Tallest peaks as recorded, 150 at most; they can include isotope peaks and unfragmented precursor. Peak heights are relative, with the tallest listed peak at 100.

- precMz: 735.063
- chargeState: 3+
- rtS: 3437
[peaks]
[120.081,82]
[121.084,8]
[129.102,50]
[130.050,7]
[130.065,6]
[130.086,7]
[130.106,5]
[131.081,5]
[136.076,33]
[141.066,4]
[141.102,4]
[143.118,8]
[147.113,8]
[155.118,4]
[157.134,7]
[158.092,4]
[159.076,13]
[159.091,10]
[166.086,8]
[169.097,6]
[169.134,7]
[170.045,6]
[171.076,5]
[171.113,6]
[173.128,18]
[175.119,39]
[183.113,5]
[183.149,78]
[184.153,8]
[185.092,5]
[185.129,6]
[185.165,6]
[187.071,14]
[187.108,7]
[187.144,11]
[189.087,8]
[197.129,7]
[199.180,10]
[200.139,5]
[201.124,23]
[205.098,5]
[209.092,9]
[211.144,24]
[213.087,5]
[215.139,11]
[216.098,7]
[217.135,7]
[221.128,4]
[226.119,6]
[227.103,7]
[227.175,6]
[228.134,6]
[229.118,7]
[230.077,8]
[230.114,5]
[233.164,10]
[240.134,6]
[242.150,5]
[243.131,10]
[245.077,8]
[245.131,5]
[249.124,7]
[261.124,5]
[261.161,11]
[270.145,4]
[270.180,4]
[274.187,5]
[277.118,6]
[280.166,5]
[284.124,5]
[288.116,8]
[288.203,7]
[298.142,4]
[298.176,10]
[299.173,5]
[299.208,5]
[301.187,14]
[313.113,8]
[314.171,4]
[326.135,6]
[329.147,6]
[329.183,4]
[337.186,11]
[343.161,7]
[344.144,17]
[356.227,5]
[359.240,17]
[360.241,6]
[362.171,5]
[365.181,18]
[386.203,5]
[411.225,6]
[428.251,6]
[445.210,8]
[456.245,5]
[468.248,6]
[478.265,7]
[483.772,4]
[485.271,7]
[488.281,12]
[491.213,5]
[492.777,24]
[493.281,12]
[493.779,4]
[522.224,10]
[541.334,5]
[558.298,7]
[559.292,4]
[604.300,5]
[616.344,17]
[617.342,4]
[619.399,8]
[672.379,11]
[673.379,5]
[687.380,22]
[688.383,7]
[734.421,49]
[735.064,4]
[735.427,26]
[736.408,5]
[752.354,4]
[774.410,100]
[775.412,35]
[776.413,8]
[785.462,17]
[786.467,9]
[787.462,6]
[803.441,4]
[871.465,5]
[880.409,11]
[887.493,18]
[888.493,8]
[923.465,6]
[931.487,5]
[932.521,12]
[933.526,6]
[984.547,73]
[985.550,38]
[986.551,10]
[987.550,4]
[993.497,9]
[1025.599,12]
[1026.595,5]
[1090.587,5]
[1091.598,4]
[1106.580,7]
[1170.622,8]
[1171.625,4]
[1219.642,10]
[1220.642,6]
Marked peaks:
175.119,y1+
288.203,y2+
359.240,y3+
488.281,y4+
616.344,y5+
687.380,y6+
774.410,y7+
887.493,y8+
984.547,y9+
492.777,y9++
1170.622,y11+
299.208,b3+
541.334,b5+
672.379,b6+
785.462,b7+
932.521,b8+
1090.587,b10+
1219.642,b11+
158.092,y1-NH3+
483.772,y9-H2O++
211.144,b2-NH3+
141.102,b3-H2O++
735.064,parent+++
280.166,int PIS-H2O
284.124,int GEP
298.176,int PIS
314.171,int ALE
329.147,int AQE
445.210,int ALEM
120.081,Imm-F
121.084,Imm-F isotope
360.241,y3+ isotope
493.281,y9++ isotope
493.779,y9++ 2nd isotope
617.342,y5+ isotope
673.379,b6+ isotope
688.383,y6+ isotope
775.412,y7+ isotope
776.413,y7+ 2nd isotope
786.467,b7+ isotope
888.493,y8+ isotope
933.526,b8+ isotope
985.550,y9+ isotope
986.551,y9+ 2nd isotope
987.550,y9+ 3rd isotope
1091.598,b10+ isotope
1171.625,y11+ isotope
1220.642,b11+ isotope
Interpretation: KVALEMLFTGEPISAQEALR (confidence 98%)
PTMs: none
Molecular formula: C98H163N25O30S
Calculated monoisotopic mass: 2202.1718 Da
Protein: Enoyl-CoA hydratase domain-containing protein 3, mitochondrial (Echdc3, Q9D7J9)
Neutral mass: 2202.167 Da

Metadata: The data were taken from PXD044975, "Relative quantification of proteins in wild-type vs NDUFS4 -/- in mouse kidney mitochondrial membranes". The material is from Mus musculus. Experimental condition: material: kidney mitochondrial membranes; genotype: Ndufs4 knockout (-/-); health: Leigh syndrome model; time: age 4-5 weeks. Digested with trypsin. Instrument used: Q Exactive HF. Fragmentation used: HCD.